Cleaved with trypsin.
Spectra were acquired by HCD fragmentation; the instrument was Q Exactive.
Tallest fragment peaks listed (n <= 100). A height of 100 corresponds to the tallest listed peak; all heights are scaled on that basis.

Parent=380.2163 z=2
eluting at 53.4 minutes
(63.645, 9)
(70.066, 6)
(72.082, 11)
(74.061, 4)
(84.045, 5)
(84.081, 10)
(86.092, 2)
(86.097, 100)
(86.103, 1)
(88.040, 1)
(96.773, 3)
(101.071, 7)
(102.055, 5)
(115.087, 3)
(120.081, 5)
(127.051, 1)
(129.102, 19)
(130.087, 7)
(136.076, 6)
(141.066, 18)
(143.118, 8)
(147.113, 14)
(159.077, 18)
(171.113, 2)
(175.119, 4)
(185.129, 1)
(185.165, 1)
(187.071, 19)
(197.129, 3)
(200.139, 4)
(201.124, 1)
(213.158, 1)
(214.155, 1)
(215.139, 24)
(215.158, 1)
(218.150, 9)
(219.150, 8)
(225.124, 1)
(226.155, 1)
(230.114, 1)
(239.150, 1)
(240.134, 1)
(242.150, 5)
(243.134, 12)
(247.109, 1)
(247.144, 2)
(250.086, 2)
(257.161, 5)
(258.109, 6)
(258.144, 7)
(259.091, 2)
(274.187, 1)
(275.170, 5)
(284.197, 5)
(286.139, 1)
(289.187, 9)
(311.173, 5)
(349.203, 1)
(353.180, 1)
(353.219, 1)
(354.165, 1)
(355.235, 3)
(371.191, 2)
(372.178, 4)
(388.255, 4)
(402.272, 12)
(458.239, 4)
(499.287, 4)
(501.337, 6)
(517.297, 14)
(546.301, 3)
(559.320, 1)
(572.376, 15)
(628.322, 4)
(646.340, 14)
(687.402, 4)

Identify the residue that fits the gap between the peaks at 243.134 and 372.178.
gap=129.044; residue=glutamate (E); residue mass=129.043

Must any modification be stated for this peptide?
No, there is none to report.

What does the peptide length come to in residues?
Residue count: 7.

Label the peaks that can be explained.
| m/z | ion |
|---|---|
| 147.113 | y_1 |
| 218.150 | y_2 |
| 275.170 | y_3 |
| 388.255 | y_4 |
| 517.297 | y_5 |
| 646.340 | y_6 |
| 243.134 | b_2 |
| 372.178 | b_3 |
| 129.102 | y_1-H2O |
| 130.087 | y_1-NH3 |
| 200.139 | y_2-H2O |
| 201.124 | y_2-NH3 |
| 257.161 | y_3-H2O |
| 258.144 | y_3-NH3 |
| 499.287 | y_5-H2O |
| 225.124 | b_2-H2O |
| 354.165 | b_3-H2O |
| 215.139 | a_2 |
| 143.118 | internal IG-CO |
| 171.113 | internal IG |
| 242.150 | internal IGA |
| 259.091 | internal EE |
| 371.191 | internal EIGA |
| 84.045 | immonium E-H2O |
| 84.081 | immonium K-NH3 |
| 86.097 | immonium L/I |
| 102.055 | immonium E |

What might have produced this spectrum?
LEEIGAK (99%)